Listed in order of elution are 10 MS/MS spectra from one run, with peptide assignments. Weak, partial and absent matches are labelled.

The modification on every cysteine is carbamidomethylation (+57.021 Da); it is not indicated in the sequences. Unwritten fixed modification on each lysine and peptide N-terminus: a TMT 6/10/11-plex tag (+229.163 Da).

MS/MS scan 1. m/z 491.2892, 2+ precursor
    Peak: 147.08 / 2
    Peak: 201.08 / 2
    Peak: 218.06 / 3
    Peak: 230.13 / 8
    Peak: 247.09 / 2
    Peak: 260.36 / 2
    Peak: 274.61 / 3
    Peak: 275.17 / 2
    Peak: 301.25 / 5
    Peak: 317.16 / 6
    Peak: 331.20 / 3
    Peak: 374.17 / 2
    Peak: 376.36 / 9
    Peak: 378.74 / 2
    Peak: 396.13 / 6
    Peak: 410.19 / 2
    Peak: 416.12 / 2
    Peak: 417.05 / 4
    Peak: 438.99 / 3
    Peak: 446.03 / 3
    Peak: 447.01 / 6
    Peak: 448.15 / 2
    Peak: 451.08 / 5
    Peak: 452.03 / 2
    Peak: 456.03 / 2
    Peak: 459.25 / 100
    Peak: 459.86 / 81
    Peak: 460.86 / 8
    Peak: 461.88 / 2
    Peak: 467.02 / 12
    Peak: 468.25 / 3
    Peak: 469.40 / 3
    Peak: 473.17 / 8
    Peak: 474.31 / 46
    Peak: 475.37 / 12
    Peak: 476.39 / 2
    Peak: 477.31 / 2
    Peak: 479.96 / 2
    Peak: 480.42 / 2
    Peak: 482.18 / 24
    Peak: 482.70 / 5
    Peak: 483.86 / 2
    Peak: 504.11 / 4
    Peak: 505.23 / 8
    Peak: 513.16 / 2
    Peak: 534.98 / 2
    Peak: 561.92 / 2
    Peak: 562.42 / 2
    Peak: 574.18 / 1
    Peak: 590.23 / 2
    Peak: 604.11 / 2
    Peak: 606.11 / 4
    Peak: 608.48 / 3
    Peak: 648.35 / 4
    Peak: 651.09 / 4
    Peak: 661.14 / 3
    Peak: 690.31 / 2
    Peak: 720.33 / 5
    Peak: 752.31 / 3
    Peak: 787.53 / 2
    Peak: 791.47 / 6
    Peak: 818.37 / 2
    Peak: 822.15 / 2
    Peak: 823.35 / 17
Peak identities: no assignments
Match: unidentified

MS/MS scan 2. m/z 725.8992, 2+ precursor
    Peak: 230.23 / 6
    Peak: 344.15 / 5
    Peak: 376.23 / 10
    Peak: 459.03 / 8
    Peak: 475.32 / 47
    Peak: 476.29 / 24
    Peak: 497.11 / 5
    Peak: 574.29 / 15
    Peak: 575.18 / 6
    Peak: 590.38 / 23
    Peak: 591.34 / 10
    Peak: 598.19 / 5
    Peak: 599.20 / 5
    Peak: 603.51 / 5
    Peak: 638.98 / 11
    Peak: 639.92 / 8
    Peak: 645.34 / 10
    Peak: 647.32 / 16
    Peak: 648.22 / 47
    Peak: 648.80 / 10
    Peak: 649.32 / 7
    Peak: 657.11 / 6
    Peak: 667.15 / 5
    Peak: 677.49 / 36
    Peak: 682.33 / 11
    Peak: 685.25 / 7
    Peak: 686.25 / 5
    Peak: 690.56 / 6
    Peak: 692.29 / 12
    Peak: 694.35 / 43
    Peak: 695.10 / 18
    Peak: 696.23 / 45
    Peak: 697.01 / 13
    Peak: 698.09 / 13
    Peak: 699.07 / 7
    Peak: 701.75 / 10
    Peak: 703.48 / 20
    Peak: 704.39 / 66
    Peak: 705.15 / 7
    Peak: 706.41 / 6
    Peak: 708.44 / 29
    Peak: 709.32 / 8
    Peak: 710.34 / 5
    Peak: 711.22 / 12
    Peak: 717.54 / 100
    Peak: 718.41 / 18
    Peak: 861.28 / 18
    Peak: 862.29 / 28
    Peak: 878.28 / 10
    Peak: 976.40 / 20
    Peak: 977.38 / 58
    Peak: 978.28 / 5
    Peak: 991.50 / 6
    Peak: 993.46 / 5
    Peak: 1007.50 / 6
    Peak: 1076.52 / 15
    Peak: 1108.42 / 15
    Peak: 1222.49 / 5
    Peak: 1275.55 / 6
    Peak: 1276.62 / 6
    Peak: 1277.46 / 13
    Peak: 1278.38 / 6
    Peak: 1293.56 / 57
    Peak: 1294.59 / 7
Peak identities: 344.15 (b1), 376.23 (y1), 475.32 (y2), 574.29 (b3), 575.18 (b3 iso1), 590.38 (y3), 591.34 (y3 iso1), 645.34 (b4), 861.28 (b6), 976.40 (b7)
Match: NTEATDDVK
Assignment confidence: 85%

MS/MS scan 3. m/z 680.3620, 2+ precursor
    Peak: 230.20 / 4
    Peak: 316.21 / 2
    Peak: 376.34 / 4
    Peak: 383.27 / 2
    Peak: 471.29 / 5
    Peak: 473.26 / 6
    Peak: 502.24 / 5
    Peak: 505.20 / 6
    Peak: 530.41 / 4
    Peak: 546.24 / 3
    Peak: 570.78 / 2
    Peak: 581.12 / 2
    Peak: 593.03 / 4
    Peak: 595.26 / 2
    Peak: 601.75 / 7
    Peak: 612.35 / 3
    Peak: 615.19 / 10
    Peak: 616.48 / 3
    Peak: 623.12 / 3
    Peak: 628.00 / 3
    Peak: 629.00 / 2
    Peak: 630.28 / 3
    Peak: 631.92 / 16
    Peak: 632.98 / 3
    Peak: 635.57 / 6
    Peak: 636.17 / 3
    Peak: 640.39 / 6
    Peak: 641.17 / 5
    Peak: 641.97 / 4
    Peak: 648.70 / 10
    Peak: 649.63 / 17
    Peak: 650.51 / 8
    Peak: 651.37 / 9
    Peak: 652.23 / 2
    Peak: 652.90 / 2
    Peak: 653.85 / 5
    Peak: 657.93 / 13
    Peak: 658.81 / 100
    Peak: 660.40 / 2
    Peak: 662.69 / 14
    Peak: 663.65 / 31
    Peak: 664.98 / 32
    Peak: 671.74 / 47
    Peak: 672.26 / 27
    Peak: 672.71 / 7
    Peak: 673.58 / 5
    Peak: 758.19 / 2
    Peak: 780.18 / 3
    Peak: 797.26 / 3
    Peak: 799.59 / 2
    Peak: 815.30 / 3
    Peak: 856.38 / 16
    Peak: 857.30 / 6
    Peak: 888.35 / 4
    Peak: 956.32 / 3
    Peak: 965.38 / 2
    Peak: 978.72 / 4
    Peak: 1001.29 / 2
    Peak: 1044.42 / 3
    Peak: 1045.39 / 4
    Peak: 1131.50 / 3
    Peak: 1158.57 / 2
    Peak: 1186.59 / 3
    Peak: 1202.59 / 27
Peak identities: no assignments
Match: no reliable match

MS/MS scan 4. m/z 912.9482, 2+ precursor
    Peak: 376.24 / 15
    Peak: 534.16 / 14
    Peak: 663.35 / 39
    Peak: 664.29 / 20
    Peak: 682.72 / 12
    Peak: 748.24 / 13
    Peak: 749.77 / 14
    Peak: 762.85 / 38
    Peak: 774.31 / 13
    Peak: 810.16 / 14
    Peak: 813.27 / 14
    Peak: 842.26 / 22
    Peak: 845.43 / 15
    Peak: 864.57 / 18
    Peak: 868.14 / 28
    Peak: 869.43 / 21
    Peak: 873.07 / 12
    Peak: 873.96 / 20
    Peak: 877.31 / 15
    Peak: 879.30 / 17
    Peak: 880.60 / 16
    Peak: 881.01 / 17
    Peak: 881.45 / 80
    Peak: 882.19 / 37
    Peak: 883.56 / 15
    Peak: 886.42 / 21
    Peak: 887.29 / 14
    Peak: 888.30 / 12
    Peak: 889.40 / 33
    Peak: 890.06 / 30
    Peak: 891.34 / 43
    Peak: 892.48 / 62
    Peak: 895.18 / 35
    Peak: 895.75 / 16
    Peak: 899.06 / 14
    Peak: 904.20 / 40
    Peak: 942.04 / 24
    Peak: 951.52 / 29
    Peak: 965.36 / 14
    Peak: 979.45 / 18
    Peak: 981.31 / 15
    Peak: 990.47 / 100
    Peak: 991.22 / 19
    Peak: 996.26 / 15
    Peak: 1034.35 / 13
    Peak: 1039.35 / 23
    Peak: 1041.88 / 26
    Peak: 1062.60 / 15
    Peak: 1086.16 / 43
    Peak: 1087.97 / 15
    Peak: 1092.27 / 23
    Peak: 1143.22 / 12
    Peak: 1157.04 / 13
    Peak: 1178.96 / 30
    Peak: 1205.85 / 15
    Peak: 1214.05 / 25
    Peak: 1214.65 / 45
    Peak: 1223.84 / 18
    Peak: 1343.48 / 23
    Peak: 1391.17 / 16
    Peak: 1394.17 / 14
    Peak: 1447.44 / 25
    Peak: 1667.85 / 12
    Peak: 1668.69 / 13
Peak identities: no assignments
Match: unidentified

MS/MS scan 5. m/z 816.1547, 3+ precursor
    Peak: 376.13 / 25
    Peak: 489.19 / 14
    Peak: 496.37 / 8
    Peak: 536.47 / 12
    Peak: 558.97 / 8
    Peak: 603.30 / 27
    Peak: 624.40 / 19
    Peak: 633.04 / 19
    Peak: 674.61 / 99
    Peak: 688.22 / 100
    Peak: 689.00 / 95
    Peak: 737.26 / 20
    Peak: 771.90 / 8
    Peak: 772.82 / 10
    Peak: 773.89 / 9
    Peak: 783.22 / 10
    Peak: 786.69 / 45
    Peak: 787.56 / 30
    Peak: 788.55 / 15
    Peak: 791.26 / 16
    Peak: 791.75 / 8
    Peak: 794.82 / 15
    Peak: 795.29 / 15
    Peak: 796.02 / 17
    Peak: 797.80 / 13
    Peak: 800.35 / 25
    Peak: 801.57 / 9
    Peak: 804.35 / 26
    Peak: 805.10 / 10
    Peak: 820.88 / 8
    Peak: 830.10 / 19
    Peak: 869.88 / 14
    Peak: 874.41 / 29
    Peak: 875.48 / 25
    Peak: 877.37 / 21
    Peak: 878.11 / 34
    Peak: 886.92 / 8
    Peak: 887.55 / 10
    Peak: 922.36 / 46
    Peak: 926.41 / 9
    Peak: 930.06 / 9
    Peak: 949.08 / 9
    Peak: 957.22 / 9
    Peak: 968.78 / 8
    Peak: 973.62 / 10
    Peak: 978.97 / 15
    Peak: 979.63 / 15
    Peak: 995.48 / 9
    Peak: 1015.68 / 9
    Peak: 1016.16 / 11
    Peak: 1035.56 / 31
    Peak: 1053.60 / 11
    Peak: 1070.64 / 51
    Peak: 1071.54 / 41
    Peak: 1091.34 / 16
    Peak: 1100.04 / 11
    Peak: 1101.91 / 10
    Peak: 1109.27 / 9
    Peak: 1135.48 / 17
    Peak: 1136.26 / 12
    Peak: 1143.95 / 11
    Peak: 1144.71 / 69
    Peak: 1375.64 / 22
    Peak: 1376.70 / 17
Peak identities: no assignments
Match: not identified

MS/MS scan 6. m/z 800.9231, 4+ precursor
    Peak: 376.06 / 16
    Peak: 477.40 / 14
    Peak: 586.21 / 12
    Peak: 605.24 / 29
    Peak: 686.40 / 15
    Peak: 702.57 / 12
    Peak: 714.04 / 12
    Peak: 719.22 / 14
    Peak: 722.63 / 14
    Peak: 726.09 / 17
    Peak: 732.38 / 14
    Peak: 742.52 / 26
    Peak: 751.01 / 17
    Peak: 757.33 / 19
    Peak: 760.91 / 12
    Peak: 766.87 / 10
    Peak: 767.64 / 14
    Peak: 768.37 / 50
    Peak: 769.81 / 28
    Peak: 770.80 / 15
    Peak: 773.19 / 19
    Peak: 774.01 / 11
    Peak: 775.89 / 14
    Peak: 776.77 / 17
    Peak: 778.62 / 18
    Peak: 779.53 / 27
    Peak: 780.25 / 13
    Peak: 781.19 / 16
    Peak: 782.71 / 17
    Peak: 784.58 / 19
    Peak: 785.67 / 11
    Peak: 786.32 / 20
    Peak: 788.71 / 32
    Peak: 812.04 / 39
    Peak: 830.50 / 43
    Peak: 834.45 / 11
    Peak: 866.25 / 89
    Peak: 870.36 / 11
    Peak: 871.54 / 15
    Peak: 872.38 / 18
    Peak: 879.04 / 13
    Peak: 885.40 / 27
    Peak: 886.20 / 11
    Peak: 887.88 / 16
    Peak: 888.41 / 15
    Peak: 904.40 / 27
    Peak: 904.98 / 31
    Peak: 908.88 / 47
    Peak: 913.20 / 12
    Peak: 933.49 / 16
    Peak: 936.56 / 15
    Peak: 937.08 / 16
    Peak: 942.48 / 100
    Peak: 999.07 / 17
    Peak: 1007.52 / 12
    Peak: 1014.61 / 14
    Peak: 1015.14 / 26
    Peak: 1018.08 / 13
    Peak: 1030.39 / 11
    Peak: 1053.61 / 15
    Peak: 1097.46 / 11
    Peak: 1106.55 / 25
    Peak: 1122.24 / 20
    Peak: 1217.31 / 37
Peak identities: 376.06 (y1), 477.40 (y2), 605.24 (y4), 768.37 (y5), 812.04 (b22^3), 866.25 (b23^3), 879.04 (y15^2 or b15-H2O^2), 887.88 (b15^2), 908.88 (b25^3), 936.56 (b16^2), 942.48 (b26^3), 1018.08 (b17^2), 1053.61 (b18^2), 1217.31 (b22^2)
Match: NHGHIINIGSTAGSWPYAGGNVYGATK
Assignment confidence: 95%

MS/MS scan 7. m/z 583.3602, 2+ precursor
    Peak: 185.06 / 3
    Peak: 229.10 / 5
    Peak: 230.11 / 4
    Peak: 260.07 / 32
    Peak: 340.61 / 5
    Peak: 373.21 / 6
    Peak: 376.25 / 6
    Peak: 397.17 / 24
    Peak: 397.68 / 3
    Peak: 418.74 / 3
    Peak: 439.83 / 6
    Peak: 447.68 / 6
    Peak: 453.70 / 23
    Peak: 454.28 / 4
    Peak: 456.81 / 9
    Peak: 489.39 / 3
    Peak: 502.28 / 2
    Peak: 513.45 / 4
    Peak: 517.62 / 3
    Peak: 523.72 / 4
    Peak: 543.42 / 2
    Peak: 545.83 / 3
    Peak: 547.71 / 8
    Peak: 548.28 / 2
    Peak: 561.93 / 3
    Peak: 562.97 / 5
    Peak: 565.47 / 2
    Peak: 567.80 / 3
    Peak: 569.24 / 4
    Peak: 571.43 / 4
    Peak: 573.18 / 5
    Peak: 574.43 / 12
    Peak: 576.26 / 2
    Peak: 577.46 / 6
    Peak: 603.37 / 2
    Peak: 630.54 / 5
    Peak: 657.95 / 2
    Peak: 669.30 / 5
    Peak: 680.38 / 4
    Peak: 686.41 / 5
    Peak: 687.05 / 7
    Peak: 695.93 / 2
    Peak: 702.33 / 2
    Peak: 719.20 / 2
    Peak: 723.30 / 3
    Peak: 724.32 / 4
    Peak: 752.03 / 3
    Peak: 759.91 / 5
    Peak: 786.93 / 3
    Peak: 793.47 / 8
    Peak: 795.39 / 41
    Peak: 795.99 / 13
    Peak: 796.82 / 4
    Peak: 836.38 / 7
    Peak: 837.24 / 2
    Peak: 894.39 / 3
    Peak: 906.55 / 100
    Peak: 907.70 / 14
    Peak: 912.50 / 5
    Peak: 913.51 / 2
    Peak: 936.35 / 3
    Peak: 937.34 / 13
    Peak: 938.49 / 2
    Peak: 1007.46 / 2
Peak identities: no assignments
Match: unidentified

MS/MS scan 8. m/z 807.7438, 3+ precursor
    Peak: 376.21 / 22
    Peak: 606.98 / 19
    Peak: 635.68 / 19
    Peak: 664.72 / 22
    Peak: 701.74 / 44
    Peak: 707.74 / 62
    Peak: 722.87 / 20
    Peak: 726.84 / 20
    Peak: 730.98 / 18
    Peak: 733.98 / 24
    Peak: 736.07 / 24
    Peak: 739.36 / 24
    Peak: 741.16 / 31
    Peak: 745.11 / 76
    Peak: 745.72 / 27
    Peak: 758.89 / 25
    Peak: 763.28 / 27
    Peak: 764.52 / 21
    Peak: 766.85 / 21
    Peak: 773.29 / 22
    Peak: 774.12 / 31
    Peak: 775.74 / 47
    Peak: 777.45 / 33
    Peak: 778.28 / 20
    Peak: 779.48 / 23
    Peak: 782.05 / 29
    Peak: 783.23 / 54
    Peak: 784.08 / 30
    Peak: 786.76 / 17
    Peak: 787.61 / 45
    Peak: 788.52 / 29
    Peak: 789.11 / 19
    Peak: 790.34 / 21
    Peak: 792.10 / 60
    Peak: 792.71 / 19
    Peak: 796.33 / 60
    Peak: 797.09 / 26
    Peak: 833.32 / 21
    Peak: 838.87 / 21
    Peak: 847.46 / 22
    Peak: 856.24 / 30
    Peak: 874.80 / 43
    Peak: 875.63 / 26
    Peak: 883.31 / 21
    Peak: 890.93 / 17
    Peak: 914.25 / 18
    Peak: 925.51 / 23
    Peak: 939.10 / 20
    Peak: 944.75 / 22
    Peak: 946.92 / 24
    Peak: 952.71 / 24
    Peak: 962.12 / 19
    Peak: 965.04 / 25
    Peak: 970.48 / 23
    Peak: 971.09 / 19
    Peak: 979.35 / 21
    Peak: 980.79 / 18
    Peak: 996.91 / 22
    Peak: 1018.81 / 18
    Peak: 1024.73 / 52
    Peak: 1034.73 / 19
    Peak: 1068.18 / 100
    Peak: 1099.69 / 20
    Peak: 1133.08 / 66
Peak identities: no assignments
Match: unassigned

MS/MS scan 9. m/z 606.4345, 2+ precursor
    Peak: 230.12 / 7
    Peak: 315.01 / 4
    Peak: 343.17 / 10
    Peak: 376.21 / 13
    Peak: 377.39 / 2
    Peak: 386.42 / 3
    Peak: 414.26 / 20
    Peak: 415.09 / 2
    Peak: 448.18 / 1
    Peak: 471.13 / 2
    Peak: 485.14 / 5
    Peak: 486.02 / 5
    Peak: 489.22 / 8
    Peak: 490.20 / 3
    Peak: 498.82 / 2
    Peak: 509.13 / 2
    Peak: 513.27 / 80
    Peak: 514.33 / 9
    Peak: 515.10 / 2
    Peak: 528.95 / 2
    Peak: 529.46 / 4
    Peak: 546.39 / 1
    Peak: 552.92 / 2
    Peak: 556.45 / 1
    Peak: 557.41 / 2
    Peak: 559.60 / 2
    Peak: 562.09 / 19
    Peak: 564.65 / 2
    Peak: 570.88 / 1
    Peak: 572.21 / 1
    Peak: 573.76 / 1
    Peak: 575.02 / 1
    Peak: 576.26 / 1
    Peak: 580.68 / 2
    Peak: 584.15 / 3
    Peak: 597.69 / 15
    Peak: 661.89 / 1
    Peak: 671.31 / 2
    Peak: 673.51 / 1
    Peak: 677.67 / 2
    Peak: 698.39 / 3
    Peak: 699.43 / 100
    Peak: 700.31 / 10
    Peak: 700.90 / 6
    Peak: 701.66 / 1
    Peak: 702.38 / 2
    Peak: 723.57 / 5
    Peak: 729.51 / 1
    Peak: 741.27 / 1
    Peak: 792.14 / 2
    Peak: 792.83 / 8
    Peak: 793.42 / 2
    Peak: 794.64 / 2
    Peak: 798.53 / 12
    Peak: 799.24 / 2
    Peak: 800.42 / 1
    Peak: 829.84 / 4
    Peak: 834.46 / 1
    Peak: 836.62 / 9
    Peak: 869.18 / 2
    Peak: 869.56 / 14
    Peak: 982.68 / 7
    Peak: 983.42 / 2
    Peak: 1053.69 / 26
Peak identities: 343.17 (b1), 376.21 (y1), 377.39 (y1 iso1), 414.26 (b2), 415.09 (b2 iso1), 489.22 (y2), 490.20 (y2 iso1), 513.27 (b3), 514.33 (b3 iso1), 597.69 (p-H2O^2), 699.43 (y4), 700.31 (y4 iso1), 723.57 (b5), 798.53 (y5), 836.62 (b6), 869.56 (y6)
Match: LAVPLIK
Assignment confidence: 75%

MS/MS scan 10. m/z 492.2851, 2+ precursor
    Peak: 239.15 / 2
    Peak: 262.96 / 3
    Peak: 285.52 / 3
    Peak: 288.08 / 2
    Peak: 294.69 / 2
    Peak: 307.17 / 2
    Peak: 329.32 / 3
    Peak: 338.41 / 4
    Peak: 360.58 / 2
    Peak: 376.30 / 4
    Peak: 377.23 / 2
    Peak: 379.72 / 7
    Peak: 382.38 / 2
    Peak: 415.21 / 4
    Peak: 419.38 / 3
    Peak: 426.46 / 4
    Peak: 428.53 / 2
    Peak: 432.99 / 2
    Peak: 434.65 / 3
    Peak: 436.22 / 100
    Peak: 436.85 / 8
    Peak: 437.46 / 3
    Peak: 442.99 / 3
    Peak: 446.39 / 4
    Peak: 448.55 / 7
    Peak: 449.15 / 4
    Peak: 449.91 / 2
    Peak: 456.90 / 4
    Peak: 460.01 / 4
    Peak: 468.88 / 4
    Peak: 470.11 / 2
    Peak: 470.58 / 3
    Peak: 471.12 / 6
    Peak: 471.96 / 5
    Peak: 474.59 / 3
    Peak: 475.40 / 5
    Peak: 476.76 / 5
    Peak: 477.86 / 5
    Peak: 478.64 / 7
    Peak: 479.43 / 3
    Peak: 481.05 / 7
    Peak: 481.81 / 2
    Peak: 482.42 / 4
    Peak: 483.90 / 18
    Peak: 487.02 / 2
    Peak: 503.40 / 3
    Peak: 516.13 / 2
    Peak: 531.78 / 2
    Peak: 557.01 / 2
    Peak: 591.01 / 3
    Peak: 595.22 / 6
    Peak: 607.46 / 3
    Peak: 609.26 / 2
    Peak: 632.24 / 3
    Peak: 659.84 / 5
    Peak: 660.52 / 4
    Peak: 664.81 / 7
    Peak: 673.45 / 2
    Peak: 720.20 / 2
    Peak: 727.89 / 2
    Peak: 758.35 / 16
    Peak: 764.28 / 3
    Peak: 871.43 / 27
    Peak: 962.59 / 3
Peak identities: no assignments
Match: no reliable match

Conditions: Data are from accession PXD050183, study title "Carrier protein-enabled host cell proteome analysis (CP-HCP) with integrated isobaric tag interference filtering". Sample species: Escherichia coli. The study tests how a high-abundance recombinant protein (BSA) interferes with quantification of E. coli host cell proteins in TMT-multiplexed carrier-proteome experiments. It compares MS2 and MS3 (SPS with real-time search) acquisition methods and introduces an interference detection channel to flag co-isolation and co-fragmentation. DH5-alpha E. coli grown in LB, lysed, trypsin-digested, TMT-labelled and multiplexed with varying carrier proteome and BSA; analysed on Orbitrap Fusion by data-dependent MS2 or SPS-MS3 with real-time search. The sample: strain: DH5-alpha; material: cell lysate digest; medium: LB broth. Cleavage enzyme: trypsin. Instrument: Orbitrap Fusion, CID. Fragment tolerance: 0.5 m/z.